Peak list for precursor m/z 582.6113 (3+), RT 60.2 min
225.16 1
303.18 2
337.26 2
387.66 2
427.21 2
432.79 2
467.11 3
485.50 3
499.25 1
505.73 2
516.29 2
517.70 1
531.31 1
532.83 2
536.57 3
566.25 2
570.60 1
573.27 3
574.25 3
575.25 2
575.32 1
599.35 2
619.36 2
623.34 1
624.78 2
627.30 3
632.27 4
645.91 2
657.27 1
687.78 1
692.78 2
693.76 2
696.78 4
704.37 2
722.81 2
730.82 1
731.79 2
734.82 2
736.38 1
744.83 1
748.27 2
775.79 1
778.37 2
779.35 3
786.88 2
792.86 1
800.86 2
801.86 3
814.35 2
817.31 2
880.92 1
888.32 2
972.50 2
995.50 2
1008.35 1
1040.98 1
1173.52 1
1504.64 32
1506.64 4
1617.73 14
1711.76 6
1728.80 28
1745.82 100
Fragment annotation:
  225.16 b2-NH3
  303.18 y2
  337.26 b3-H2O
  499.25 y4-NH3
  505.73 b8 2+
  516.29 y4
  517.70 y8 2+
  574.25 y9 2+
  599.35 b5
  687.78 y11-NH3 2+
  736.38 y6
  800.86 y13-NH3 2+
  1173.52 b9
  1504.64 y12
  1617.73 y13
  1745.82 p
First choice: KIIEDIMEYGNVQR with a calcium ion in place of two protons (+37.947 Da) (unlocalised)
Assignment confidence: 90%
Measured neutral mass: 1744.812 Da

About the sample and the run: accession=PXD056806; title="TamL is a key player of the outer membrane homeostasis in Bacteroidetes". Organism of origin: Flavobacterium johnsoniae. Conditions of this sample: medium: CYE medium. The proteins underwent trypsin digestion. Instrument = timsTOF Pro.